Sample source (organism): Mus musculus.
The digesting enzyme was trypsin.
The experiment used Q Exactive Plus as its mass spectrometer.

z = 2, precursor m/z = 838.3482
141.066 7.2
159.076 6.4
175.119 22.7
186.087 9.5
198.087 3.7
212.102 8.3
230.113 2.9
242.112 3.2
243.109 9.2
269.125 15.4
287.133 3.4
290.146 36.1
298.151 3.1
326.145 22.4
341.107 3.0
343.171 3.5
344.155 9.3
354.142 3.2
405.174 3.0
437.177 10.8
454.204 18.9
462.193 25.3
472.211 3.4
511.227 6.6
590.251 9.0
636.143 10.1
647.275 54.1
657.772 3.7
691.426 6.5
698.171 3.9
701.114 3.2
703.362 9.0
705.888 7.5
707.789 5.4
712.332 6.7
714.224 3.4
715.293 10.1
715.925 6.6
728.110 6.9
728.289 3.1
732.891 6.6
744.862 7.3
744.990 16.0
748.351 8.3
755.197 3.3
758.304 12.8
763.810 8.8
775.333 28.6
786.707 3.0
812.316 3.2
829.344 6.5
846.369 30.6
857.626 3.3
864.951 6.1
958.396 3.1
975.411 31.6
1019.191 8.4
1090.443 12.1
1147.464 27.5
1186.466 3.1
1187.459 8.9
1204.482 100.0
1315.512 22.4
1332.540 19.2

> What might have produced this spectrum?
{"GGAGTQGGDEAQGQGDDR": 0.99}

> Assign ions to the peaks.
141.066 (internal-GT-H2O), 159.076 (internal-GT), 175.119 (y1+), 186.087 (b3+), 212.102 (internal-TQ-H2O), 230.113 (internal-TQ), 243.109 (b4+), 269.125 (internal-GTQ-H2O), 287.133 (internal-GTQ), 290.146 (y2+), 326.145 (b5-H2O+), 344.155 (b5+), 405.174 (y3+), 454.204 (b6-H2O+), 462.193 (y4+), 472.211 (b6+), 511.227 (b7-H2O+), 590.251 (y5+), 647.275 (y6+), 657.772 (y13-H2O++), 758.304 (y7-NH3+), 775.333 (y7+), 812.316 (b10-H2O+), 829.344 (precursor-H2O++), 846.369 (y8+), 975.411 (y9+), 1090.443 (y10+), 1147.464 (y11+), 1186.466 (y12-H2O+), 1187.459 (y12-NH3+), 1204.482 (y12+), 1315.512 (y13-NH3+), 1332.540 (y13+)

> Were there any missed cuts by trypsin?
No missed sites.

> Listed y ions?
y1, y2, y3, y4, y5, y6, y7, y8, y9, y10, y11, y12 and y13.

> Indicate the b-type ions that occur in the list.
b3, b4, b5 and b6.

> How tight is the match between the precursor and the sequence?
The calculated m/z is 838.3488, so the error is -0.7 ppm.